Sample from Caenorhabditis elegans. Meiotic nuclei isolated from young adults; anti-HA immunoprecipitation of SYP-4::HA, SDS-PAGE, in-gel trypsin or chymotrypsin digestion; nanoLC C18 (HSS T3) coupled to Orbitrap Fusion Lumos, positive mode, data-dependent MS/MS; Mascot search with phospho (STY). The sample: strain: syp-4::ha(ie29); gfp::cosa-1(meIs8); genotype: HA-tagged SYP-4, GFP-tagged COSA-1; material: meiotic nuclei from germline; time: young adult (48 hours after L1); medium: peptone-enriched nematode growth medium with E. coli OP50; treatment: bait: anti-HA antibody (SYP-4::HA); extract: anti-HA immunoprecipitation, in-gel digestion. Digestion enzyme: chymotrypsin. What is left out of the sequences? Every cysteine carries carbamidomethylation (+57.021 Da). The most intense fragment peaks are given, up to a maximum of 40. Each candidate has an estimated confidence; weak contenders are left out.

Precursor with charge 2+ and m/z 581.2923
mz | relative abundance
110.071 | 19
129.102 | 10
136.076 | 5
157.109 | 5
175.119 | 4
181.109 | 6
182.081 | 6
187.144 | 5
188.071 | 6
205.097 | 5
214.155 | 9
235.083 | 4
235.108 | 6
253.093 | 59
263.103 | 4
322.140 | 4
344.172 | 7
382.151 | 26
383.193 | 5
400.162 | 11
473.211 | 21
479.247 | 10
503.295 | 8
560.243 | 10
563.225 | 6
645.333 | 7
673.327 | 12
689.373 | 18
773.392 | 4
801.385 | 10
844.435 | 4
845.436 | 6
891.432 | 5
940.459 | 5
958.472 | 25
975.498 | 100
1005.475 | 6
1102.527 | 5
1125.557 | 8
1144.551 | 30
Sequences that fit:
1. RNSDSIQRW | 0.99
Formula: C48H76N18O16; Share of listed intensity explained: 24%; Bond coverage: 7 of 8; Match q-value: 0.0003; Neutral mass: 1160.570 Da; Residues whose order the peaks leave open: S3-D4
Annotation: 205.097 y1, 344.172 y2-NH3, 473.211 b4, 479.247 b8++, 560.243 b5, 645.333 a6, 673.327 b6, 689.373 y5, 773.392 a7, 801.385 b7, 891.432 y7, 940.459 b8-NH3, 1005.475 y8